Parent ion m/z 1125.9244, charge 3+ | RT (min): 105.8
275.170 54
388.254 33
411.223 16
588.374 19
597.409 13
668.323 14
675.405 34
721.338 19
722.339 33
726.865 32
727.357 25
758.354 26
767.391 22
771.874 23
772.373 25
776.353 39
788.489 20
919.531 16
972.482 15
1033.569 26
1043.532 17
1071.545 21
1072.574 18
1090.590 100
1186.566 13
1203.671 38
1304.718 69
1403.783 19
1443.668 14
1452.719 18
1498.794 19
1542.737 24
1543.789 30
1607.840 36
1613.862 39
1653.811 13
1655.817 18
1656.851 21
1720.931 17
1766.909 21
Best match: EKGFDQAPVVDEAGVILGM[Oxidation]VTLGNMLSSLLAGK (0.99)
PTMs: oxidation on M19
Elemental formula: C148H247N37O48S2
Share of listed intensity explained: 72%
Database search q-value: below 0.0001
Taxon: Homo sapiens
Stretches of unproven order: E1-A7, P8-V9, E12-G14, G18-M19, S28-L29, A31-K33
Peak identities: 1090.590 -> y11, 1304.718 -> y13, 275.170 -> y3, 776.353 -> b7, 1203.671 -> y12, 1607.840 -> y16, 675.405 -> y7, 388.254 -> y4, 722.339 -> b14++, 758.354 -> b7-H2O, 1033.569 -> y10, 772.373 -> b15++ isotope, 1542.737 -> b15, 771.874 -> b15++, 1071.545 -> b10, 788.489 -> y8, 1403.783 -> y14, 588.374 -> y6, 1072.574 -> y11-H2O, 1655.817 -> b16, 1720.931 -> y17, 411.223 -> int. PVVD, 919.531 -> y9, 972.482 -> b9, 1443.668 -> b14, 1186.566 -> b11

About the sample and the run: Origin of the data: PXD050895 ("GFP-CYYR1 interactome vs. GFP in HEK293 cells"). Organism(s): Homo sapiens. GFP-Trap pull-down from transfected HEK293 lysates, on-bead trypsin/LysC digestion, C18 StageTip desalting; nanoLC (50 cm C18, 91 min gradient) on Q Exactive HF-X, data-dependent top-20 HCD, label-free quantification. Sample conditions: strain: HEK293; material: cell lysate; extract: GFP-Trap affinity pull-down. Enzymatic digestion was performed using trypsin. Instrument and fragmentation method: Q Exactive HF-X, HCD.